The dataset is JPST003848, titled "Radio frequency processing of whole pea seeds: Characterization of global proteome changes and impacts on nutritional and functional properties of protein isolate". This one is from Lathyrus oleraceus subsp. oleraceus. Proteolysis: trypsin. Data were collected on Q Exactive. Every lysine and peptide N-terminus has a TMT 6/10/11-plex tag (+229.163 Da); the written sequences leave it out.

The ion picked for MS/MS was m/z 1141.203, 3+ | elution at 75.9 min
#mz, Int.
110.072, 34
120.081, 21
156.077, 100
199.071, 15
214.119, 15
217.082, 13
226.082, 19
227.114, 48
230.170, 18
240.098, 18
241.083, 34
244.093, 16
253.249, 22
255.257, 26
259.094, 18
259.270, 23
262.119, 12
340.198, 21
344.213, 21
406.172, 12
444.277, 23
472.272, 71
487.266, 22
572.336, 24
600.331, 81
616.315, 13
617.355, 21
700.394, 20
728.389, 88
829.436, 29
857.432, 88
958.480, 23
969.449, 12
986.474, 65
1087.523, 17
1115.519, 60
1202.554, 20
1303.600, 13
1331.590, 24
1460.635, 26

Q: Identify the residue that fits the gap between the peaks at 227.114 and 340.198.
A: Peak-to-peak difference 113.084; matches leucine or isoleucine (L/I), residue mass 113.084.

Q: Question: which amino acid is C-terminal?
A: Histidine, H.

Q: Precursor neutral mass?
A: The calculation (m/z − 1.00728) × 3 returns 3420.587 Da.

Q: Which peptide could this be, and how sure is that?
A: GGQQQEEESEEQNEGNSVLSGFNVEFLAH, 0.90

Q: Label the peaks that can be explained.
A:
  110.072 imm(H)
  120.081 imm(F)
  156.077 y1
  199.071 int(ES-H2O)
  214.119 int(NV)
  217.082 int(ES)
  226.082 int(NE-H2O)
  227.114 y2
  230.170 tag ion
  241.083 int(EE-H2O)
  244.093 int(NE)
  259.094 int(EE)
  262.119 int(FN)
  340.198 y3
  344.213 b2
  406.172 int(SGFN)
  444.277 a3
  472.272 b3
  487.266 y4
  572.336 a4
  600.331 b4
  616.315 y5
  700.394 a5
  728.389 b5
  829.436 a6
  857.432 b6
  958.480 y8-H2O
  969.449 b7-NH3
  986.474 b7
  1087.523 a8
  1115.519 b8
  1202.554 b9
  1303.600 a10
  1331.590 b10
  1460.635 b11

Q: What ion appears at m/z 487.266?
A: The annotation at m/z 487.266 is y4, which stands for the last 4 residues (FLAH), charge 1+.

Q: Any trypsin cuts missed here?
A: Count: 0.